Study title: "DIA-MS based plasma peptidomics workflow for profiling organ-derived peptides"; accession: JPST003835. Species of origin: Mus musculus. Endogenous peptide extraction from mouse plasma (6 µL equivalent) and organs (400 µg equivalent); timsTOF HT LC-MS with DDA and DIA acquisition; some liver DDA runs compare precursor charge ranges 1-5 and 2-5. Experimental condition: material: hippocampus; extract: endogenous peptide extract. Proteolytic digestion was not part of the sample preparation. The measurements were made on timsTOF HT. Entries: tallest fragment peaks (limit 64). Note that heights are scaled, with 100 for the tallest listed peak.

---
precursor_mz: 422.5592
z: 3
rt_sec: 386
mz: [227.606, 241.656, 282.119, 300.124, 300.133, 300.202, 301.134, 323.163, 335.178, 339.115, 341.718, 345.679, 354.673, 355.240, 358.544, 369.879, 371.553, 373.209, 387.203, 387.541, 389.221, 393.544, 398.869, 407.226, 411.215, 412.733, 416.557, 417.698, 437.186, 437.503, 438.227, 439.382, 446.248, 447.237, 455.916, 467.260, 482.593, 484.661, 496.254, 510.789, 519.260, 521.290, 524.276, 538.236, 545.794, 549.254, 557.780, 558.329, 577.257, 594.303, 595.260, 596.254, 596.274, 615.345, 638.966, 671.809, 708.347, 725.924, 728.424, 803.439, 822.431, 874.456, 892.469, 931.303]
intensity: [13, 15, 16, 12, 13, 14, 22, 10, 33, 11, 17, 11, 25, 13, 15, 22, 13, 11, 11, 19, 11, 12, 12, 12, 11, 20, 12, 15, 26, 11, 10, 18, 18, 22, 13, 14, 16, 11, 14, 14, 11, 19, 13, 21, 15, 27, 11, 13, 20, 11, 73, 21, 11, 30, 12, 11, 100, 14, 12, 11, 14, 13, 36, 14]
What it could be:
- SASKAILGTHSGH (near certain)
Theoretical neutral mass: 1264.6524 Da
Precursor error: +2.7 ppm
Backbone bonds with an ion: 8 of 12
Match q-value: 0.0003
From protein: Receptor-type tyrosine-protein phosphatase-like N (Ptprn, Q60673)
Protein positions: 247-259
Precursor neutral mass: 1264.656 Da
Residues whose order the peaks leave open: S1-S3, S11-H13
Peak assignments: y3 (300.133), y4 (437.186), y5 (538.236), y6 (595.260), y7 (708.347), y7^2+ (354.673), y8^2+ (411.215), y9 (892.469), y10^2+ (510.789), b6 (558.329), b8 (728.424), y3-H2O (282.119), y6-H2O (577.257), y9-H2O (874.456), y11-NH3^2+ (545.794), precursor-H2O^3+ (416.557)